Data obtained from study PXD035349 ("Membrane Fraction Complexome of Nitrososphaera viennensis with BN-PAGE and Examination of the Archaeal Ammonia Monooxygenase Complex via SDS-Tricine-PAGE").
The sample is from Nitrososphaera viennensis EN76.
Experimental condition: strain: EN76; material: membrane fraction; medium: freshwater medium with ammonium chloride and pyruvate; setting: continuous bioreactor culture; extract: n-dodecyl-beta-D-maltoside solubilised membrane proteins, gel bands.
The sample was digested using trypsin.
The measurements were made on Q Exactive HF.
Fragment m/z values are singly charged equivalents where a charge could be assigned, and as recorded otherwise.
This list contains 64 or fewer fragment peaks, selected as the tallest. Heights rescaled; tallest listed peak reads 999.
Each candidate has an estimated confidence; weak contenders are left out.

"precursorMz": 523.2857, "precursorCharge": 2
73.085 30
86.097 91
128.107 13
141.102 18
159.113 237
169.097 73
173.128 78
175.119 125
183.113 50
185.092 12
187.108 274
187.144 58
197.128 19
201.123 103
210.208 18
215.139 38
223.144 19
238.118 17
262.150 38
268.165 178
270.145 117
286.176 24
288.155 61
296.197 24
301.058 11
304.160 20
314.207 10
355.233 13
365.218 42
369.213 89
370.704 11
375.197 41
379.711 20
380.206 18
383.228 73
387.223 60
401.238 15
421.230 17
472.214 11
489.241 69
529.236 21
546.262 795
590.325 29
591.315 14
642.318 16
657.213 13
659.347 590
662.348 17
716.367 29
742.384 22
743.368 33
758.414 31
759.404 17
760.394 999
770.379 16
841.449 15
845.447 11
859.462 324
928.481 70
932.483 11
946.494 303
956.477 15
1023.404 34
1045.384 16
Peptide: VSVTLGNAER (confident)
PTMs: none | Monoisotopic mass: 1044.5564 Da | Error: +0.5 ppm | Cleavages seen: 9 of 9 | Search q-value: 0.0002 | Protein: histidine kinase (NVIE_001040, A0A060HFY7) | Position in protein: 64-73 | Species: Nitrososphaera viennensis | Stretches of unproven order: none
Marked peaks: 86.097 -> imm. L/I, 159.113 -> a2, 169.097 -> b2-H2O, 173.128 -> int. VT-CO, 175.119 -> y1, 183.113 -> int. VT-H2O, 187.108 -> b2, 187.144 -> int. TL-CO, 197.128 -> int. TL-H2O, 201.123 -> int. VT, 215.139 -> int. TL, 268.165 -> b3-H2O, 270.145 -> int. SVT-H2O, 286.176 -> b3, 288.155 -> int. SVT, 296.197 -> int. VTL-H2O, 304.160 -> y2, 314.207 -> int. VTL, 369.213 -> b4-H2O, 375.197 -> y3, 387.223 -> b4, 401.238 -> int. SVTL, 421.230 -> y8-H2O²⁺, 472.214 -> y4-NH3, 489.241 -> y4, 529.236 -> y5-NH3, 546.262 -> y5, 642.318 -> y6-NH3, 659.347 -> y6, 742.384 -> y7-H2O, 743.368 -> y7-NH3, 760.394 -> y7, 841.449 -> y8-H2O, 859.462 -> y8, 928.481 -> y9-H2O, 946.494 -> y9